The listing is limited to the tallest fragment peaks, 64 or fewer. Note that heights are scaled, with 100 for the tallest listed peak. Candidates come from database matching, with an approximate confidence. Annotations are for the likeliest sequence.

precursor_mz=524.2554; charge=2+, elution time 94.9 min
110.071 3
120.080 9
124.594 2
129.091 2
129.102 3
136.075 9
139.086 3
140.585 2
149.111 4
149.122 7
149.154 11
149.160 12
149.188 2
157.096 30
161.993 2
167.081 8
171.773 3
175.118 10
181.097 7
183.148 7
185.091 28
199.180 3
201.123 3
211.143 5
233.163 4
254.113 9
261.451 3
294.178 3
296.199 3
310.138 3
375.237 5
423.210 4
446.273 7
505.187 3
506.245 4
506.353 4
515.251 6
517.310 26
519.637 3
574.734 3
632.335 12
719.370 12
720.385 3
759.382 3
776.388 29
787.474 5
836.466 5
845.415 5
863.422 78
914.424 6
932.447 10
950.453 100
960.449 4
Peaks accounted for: y1 +R = 175.118 | y3 +SI = 375.237 | y4 +A = 446.273 | y5 +A = 517.310 | y6 +D = 632.335 | y7 +S = 719.370 | y8 +G = 776.388 | y9 +S = 863.422 | y10 +S = 950.453 | b2 +PS = 185.091 | y9-H2O = 845.415 | y9-H2O 2+ = 423.210 | y10-H2O = 932.447 | b2-H2O = 167.081 | b3-H2O = 254.113 | a2 = 157.096 | p-H2O 2+ = 515.251 | int SI = 201.123
Potential peptides:
  PSSGSDAASIR - 0.99
Modifications: none
Chemical formula: C41H70N14O18
Monoisotopic mass: 1046.4993 Da
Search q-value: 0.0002
Source protein: Very long-chain specific acyl-CoA dehydrogenase, mitochondrial (ACADVL, P49748)
Specificity: one end was not made by the enzyme
Residues whose order the peaks leave open: S9-I10

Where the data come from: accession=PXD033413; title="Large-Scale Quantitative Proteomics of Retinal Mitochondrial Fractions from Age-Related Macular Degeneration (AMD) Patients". Source species: Homo sapiens. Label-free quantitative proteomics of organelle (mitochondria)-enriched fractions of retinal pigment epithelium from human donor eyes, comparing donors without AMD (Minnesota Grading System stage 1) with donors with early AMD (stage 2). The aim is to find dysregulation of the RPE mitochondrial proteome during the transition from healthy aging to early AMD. The sample: material: retinal pigment epithelium, organelle-enriched fraction; clinical group: no AMD (Minnesota Grading System stage 1). The protein sample was treated with trypsin for digestion. These spectra were measured on Orbitrap Fusion Lumos.